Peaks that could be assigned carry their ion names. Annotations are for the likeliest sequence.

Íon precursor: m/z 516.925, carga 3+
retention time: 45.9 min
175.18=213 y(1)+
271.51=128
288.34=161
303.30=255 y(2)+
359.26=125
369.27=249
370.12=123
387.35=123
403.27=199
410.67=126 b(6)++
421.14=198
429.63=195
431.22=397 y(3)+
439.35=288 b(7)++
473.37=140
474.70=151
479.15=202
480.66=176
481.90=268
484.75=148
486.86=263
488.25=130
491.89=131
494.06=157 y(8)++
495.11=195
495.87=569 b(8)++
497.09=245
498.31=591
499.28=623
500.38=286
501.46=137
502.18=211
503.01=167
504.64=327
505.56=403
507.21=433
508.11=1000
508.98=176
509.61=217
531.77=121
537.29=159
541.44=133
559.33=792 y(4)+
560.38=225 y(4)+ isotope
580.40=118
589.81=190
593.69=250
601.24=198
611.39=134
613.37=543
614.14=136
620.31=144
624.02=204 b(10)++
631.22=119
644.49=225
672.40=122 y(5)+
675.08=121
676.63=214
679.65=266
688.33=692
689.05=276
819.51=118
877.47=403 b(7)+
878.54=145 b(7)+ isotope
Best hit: [Acetyl]-MNKFQEGLQQQR [0.99]
Monoisotopic mass: 1547.7515 Da
Share of listed intensity explained: 24%
Bonds covered: 7 of 11
Stretches of unproven order: M1-F4, Q5-E6

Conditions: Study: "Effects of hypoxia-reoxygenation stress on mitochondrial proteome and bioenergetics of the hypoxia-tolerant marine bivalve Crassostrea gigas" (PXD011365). The sample was taken from Magallana gigas. Recorded for this sample: material: gill mitochondria. The protease here was trypsin. Fragmented by CID. MS2 resolution: low (0.5 m/z tolerance).